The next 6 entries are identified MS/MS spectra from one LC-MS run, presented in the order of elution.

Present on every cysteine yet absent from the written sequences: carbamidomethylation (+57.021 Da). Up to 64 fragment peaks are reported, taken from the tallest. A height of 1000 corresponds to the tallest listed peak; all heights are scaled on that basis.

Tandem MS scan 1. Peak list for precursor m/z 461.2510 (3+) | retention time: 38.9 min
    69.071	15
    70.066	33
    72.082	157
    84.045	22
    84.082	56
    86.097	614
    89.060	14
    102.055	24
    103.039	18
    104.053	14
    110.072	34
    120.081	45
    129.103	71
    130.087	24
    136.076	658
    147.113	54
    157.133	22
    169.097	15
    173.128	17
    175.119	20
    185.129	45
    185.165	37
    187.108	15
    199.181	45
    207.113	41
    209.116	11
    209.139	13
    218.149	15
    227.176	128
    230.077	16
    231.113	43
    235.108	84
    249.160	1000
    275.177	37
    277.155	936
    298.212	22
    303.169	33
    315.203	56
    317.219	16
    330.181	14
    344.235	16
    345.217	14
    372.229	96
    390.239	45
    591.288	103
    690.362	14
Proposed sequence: RVYGDVIYTPAK
Assignment confidence: fairly confident, 90%
Modifications: none
Mass error: -6.5 ppm
Backbone bonds with an ion: 5 of 11
From protein: Succinate-semialdehyde dehydrogenase (ALDH5A1, A0ABI7ZDB1)
Location: 161-172
Taxon: Felis catus
Interpreted peaks:
    69.071	15 = unknown
    70.066	33 = imm P
    72.082	157 = imm V
    84.045	22 = unknown
    84.082	56 = imm K-NH3
    86.097	614 = imm L/I
    89.060	14 = unknown
    102.055	24 = unknown
    103.039	18 = unknown
    104.053	14 = unknown
    110.072	34 = unknown
    120.081	45 = unknown
    129.103	71 = y1-H2O
    130.087	24 = y1-NH3
    136.076	658 = imm Y
    147.113	54 = y1
    157.133	22 = unknown
    169.097	15 = unknown
    173.128	17 = unknown
    175.119	20 = unknown
    185.129	45 = unknown
    185.165	37 = unknown
    187.108	15 = unknown
    199.181	45 = unknown
    207.113	41 = unknown
    209.116	11 = unknown
    209.139	13 = unknown
    218.149	15 = y2
    227.176	128 = unknown
    230.077	16 = unknown
    231.113	43 = unknown
    235.108	84 = unknown
    249.160	1000 = unknown
    275.177	37 = unknown
    277.155	936 = unknown
    298.212	22 = unknown
    303.169	33 = unknown
    315.203	56 = y3
    317.219	16 = unknown
    330.181	14 = unknown
    344.235	16 = unknown
    345.217	14 = unknown
    372.229	96 = unknown
    390.239	45 = unknown
    591.288	103 = b5
    690.362	14 = b6

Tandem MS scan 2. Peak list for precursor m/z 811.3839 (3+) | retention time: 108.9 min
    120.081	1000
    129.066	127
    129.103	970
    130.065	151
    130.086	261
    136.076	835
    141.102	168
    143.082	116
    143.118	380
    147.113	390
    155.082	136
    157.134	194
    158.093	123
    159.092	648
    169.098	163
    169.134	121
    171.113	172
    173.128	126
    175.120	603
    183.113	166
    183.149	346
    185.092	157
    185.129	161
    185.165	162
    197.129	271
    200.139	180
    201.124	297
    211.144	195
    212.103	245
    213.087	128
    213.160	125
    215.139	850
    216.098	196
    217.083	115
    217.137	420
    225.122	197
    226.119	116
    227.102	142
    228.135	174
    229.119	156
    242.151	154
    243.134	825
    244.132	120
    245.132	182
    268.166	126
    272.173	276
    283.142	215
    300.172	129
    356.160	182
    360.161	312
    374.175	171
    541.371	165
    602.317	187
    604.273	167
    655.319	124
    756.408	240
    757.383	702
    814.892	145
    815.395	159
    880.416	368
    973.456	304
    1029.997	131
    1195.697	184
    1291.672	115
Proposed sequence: ELMLWMDGVNLQMDAQERPR
Assignment confidence: fairly confident, 90%
Modifications: none
Mass error: -6.1 ppm
Backbone bonds with an ion: 9 of 19
From protein: Spectrin beta chain (SPTBN2, A0ABI8ASC8)
Location: 1942-1961
Taxon: Felis catus
Interpreted peaks:
    120.081	1000 = unknown
    129.066	127 = unknown
    129.103	970 = unknown
    130.065	151 = unknown
    130.086	261 = unknown
    136.076	835 = unknown
    141.102	168 = unknown
    143.082	116 = unknown
    143.118	380 = unknown
    147.113	390 = unknown
    155.082	136 = unknown
    157.134	194 = unknown
    158.093	123 = y1-NH3
    159.092	648 = imm W
    169.098	163 = unknown
    169.134	121 = unknown
    171.113	172 = unknown
    173.128	126 = unknown
    175.120	603 = y1
    183.113	166 = unknown
    183.149	346 = unknown
    185.092	157 = unknown
    185.129	161 = unknown
    185.165	162 = unknown
    197.129	271 = unknown
    200.139	180 = unknown
    201.124	297 = unknown
    211.144	195 = unknown
    212.103	245 = unknown
    213.087	128 = unknown
    213.160	125 = unknown
    215.139	850 = a2
    216.098	196 = unknown
    217.083	115 = unknown
    217.137	420 = unknown
    225.122	197 = b2-H2O
    226.119	116 = unknown
    227.102	142 = unknown
    228.135	174 = unknown
    229.119	156 = unknown
    242.151	154 = unknown
    243.134	825 = b2
    244.132	120 = unknown
    245.132	182 = unknown
    268.166	126 = unknown
    272.173	276 = y2
    283.142	215 = unknown
    300.172	129 = unknown
    356.160	182 = unknown
    360.161	312 = unknown
    374.175	171 = b3
    541.371	165 = unknown
    602.317	187 = unknown
    604.273	167 = unknown
    655.319	124 = unknown
    756.408	240 = y6
    757.383	702 = y13++
    814.892	145 = y14++
    815.395	159 = y14++ isotope
    880.416	368 = y15++
    973.456	304 = y16++
    1029.997	131 = y17++
    1195.697	184 = unknown
    1291.672	115 = unknown

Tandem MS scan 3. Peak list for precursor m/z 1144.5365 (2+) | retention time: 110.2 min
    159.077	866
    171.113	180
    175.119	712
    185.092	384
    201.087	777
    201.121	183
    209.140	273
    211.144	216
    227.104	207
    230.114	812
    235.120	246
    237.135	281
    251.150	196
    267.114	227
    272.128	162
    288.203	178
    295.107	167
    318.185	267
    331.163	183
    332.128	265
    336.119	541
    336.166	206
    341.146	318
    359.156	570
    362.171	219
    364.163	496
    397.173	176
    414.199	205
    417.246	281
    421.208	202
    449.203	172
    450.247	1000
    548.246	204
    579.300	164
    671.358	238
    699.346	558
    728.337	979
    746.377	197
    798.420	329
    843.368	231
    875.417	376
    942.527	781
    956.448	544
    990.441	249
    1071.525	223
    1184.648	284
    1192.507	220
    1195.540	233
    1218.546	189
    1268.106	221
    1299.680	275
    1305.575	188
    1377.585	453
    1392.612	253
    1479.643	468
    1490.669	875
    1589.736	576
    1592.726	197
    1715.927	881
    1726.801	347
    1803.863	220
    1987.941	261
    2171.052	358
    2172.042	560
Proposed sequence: YGDILHVINASDDEWWQAR
Assignment confidence: confident, 99%
Modifications: none
Mass error: -3.2 ppm
Backbone bonds with an ion: 11 of 18
Interpreted peaks:
    159.077	866 = unknown
    171.113	180 = unknown
    175.119	712 = y1
    185.092	384 = unknown
    201.087	777 = unknown
    201.121	183 = unknown
    209.140	273 = unknown
    211.144	216 = unknown
    227.104	207 = unknown
    230.114	812 = unknown
    235.120	246 = unknown
    237.135	281 = unknown
    251.150	196 = unknown
    267.114	227 = unknown
    272.128	162 = unknown
    288.203	178 = unknown
    295.107	167 = unknown
    318.185	267 = unknown
    331.163	183 = unknown
    332.128	265 = unknown
    336.119	541 = b3
    336.166	206 = unknown
    341.146	318 = unknown
    359.156	570 = unknown
    362.171	219 = unknown
    364.163	496 = unknown
    397.173	176 = unknown
    414.199	205 = unknown
    417.246	281 = unknown
    421.208	202 = a4
    449.203	172 = b4
    450.247	1000 = unknown
    548.246	204 = unknown
    579.300	164 = unknown
    671.358	238 = unknown
    699.346	558 = b6
    728.337	979 = unknown
    746.377	197 = y5
    798.420	329 = b7
    843.368	231 = unknown
    875.417	376 = y6
    942.527	781 = unknown
    956.448	544 = unknown
    990.441	249 = y7
    1071.525	223 = unknown
    1184.648	284 = unknown
    1192.507	220 = y9
    1195.540	233 = unknown
    1218.546	189 = unknown
    1268.106	221 = unknown
    1299.680	275 = unknown
    1305.575	188 = unknown
    1377.585	453 = y11
    1392.612	253 = unknown
    1479.643	468 = unknown
    1490.669	875 = y12
    1589.736	576 = y13
    1592.726	197 = unknown
    1715.927	881 = unknown
    1726.801	347 = y14
    1803.863	220 = unknown
    1987.941	261 = unknown
    2171.052	358 = unknown
    2172.042	560 = unknown
Likely interfering peptide: SAAEMYGSVPEHPSPSPLLSSSFDLDYDFQR (3+), giving b2 (159.077) | b3 (230.114) | b4 (359.156) | y3 (450.247) | y5 (728.337) | y6 (843.368) | y7 (956.448) | y9 (1218.546) | y10 (1305.575) | y11 (1392.612) | y12 (1479.643) | y13 (1592.726)

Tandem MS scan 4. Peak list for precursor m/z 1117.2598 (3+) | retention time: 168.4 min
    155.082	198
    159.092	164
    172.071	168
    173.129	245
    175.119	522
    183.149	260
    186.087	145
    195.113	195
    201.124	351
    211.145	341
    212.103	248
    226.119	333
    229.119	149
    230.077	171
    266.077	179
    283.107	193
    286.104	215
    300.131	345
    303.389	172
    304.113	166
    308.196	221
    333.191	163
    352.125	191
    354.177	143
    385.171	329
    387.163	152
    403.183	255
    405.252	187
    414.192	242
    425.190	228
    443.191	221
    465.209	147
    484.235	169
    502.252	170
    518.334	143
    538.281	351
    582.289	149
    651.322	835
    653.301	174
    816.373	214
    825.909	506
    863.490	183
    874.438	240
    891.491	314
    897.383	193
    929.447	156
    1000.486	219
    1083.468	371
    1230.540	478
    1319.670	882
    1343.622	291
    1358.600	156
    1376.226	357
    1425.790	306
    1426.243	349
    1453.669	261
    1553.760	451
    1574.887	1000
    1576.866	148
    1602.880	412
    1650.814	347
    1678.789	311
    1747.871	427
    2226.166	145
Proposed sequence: NGQSLVLPCRPPLGLPPPIIFWMDNSFQR
Assignment confidence: confident, 98%
Modifications: only the fixed ones
Mass error: +9.3 ppm
Backbone bonds with an ion: 13 of 28
From protein: Neuronal cell adhesion molecule (NRCAM, A0ABI7X4R3)
Location: 159-187
Taxon: Felis catus
Interpreted peaks:
    155.082	198 = unknown
    159.092	164 = imm W
    172.071	168 = b2
    173.129	245 = internal SL-CO
    175.119	522 = y1
    183.149	260 = internal LP-CO
    186.087	145 = internal GQ
    195.113	195 = internal PP
    201.124	351 = internal SL
    211.145	341 = internal LP
    212.103	248 = unknown
    226.119	333 = unknown
    229.119	149 = unknown
    230.077	171 = internal DN
    266.077	179 = unknown
    283.107	193 = b3-NH3
    286.104	215 = unknown
    300.131	345 = b3
    303.389	172 = unknown
    304.113	166 = unknown
    308.196	221 = internal PPL
    333.191	163 = unknown
    352.125	191 = unknown
    354.177	143 = unknown
    385.171	329 = unknown
    387.163	152 = b4
    403.183	255 = unknown
    405.252	187 = internal LPPP
    414.192	242 = internal PCR
    425.190	228 = unknown
    443.191	221 = unknown
    465.209	147 = unknown
    484.235	169 = unknown
    502.252	170 = unknown
    518.334	143 = internal PPPII
    538.281	351 = unknown
    582.289	149 = b6-NH3
    651.322	835 = y5
    653.301	174 = unknown
    816.373	214 = unknown
    825.909	506 = y13++
    863.490	183 = unknown
    874.438	240 = y14++
    891.491	314 = unknown
    897.383	193 = y7
    929.447	156 = unknown
    1000.486	219 = unknown
    1083.468	371 = y8
    1230.540	478 = y9
    1319.670	882 = unknown
    1343.622	291 = y10
    1358.600	156 = unknown
    1376.226	357 = y23++
    1425.790	306 = unknown
    1426.243	349 = unknown
    1453.669	261 = unknown
    1553.760	451 = y12
    1574.887	1000 = a15
    1576.866	148 = unknown
    1602.880	412 = b15
    1650.814	347 = y13
    1678.789	311 = unknown
    1747.871	427 = y14
    2226.166	145 = unknown

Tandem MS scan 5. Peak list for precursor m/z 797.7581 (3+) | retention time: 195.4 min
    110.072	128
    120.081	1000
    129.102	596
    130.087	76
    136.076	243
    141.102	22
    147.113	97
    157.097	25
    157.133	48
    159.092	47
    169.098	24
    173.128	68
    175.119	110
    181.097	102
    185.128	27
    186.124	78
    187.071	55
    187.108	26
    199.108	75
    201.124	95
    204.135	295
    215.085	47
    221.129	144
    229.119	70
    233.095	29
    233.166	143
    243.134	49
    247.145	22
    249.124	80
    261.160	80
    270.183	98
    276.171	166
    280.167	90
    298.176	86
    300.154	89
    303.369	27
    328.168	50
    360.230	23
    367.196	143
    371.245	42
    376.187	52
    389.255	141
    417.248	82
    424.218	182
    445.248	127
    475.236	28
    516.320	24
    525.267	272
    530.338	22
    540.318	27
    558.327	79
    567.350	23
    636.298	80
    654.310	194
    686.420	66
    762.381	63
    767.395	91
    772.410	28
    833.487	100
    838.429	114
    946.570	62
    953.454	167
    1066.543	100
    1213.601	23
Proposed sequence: FKIPTVFLMTFLDALETGYGK
Assignment confidence: confident, 99%
Modifications: none
Mass error: -3.0 ppm
Backbone bonds with an ion: 16 of 20
From protein: Phosphodiesterase (PDE1B, A0ABI8A2U4)
Location: 196-216
Taxon: Felis catus
Interpreted peaks:
    110.072	128 = unknown
    120.081	1000 = imm F
    129.102	596 = y1-H2O
    130.087	76 = y1-NH3
    136.076	243 = imm Y
    141.102	22 = unknown
    147.113	97 = y1
    157.097	25 = unknown
    157.133	48 = internal AL-CO
    159.092	47 = unknown
    169.098	24 = unknown
    173.128	68 = internal TV-CO
    175.119	110 = unknown
    181.097	102 = internal PT-H2O
    185.128	27 = internal AL
    186.124	78 = b3-H2O++
    187.071	55 = internal DA
    187.108	26 = y2-NH3
    199.108	75 = internal PT
    201.124	95 = internal TV
    204.135	295 = y2
    215.085	47 = internal MT-H2O
    221.129	144 = internal TF-CO
    229.119	70 = internal LD
    233.095	29 = internal MT
    233.166	143 = internal FL-CO
    243.134	49 = internal LE
    247.145	22 = internal VF
    249.124	80 = internal TF
    261.160	80 = internal FL
    270.183	98 = unknown
    276.171	166 = b2
    280.167	90 = internal PTV-H2O
    298.176	86 = internal PTV
    300.154	89 = internal LDA
    303.369	27 = unknown
    328.168	50 = unknown
    360.230	23 = internal VFL
    367.196	143 = y3
    371.245	42 = b3-H2O
    376.187	52 = internal FLD
    389.255	141 = b3
    417.248	82 = b7++
    424.218	182 = y4
    445.248	127 = unknown
    475.236	28 = unknown
    516.320	24 = unknown
    525.267	272 = y5
    530.338	22 = unknown
    540.318	27 = unknown
    558.327	79 = internal PTVFL
    567.350	23 = unknown
    636.298	80 = y6-H2O
    654.310	194 = y6
    686.420	66 = b6
    762.381	63 = unknown
    767.395	91 = y7
    772.410	28 = unknown
    833.487	100 = b7
    838.429	114 = y8
    946.570	62 = b8
    953.454	167 = y9
    1066.543	100 = y10
    1213.601	23 = y11

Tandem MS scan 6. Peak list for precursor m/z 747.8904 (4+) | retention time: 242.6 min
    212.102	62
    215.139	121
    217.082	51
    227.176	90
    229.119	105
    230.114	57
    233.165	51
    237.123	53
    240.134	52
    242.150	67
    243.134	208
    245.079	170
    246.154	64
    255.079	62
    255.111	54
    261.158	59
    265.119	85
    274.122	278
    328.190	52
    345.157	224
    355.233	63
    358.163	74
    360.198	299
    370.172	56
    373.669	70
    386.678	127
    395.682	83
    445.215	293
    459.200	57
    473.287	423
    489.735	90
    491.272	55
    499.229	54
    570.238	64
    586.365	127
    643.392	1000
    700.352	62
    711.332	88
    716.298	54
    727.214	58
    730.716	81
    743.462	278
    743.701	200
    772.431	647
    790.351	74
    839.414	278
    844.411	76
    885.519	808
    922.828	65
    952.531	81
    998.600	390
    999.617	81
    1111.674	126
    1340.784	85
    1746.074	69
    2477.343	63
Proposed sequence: MAAAFNTTVAALEDELTQLILEGLINAR
Assignment confidence: fairly confident, 90%
Modifications: none
Mass error: -10.5 ppm
Backbone bonds with an ion: 12 of 27
From protein: PCI domain-containing protein (GPS1, A0ABI7XVV1)
Location: 576-603
Taxon: Felis catus
Interpreted peaks:
    212.102	62 = internal TQ-H2O
    215.139	121 = internal LT
    217.082	51 = internal ED-CO
    227.176	90 = internal LI
    229.119	105 = unknown
    230.114	57 = internal TQ
    233.165	51 = unknown
    237.123	53 = unknown
    240.134	52 = unknown
    242.150	67 = internal QL
    243.134	208 = internal LE
    245.079	170 = internal ED
    246.154	64 = y2
    255.079	62 = unknown
    255.111	54 = unknown
    261.158	59 = unknown
    265.119	85 = unknown
    274.122	278 = b3
    328.190	52 = unknown
    345.157	224 = b4
    355.233	63 = internal QLI
    358.163	74 = unknown
    360.198	299 = y3
    370.172	56 = unknown
    373.669	70 = unknown
    386.678	127 = unknown
    395.682	83 = unknown
    445.215	293 = unknown
    459.200	57 = unknown
    473.287	423 = y4
    489.735	90 = unknown
    491.272	55 = unknown
    499.229	54 = unknown
    570.238	64 = unknown
    586.365	127 = y5
    643.392	1000 = y6
    700.352	62 = unknown
    711.332	88 = unknown
    716.298	54 = unknown
    727.214	58 = unknown
    730.716	81 = unknown
    743.462	278 = unknown
    743.701	200 = unknown
    772.431	647 = y7
    790.351	74 = b8-H2O
    839.414	278 = unknown
    844.411	76 = unknown
    885.519	808 = y8
    922.828	65 = unknown
    952.531	81 = unknown
    998.600	390 = y9
    999.617	81 = unknown
    1111.674	126 = y10
    1340.784	85 = y12
    1746.074	69 = unknown
    2477.343	63 = unknown

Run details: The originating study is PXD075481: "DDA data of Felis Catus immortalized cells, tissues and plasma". The sample was obtained from Felis catus. Experimental condition: material: brain tissue; health: healthy. The proteins underwent trypsin digestion. Acquisition details: instrument Q Exactive HF, fragmentation HCD.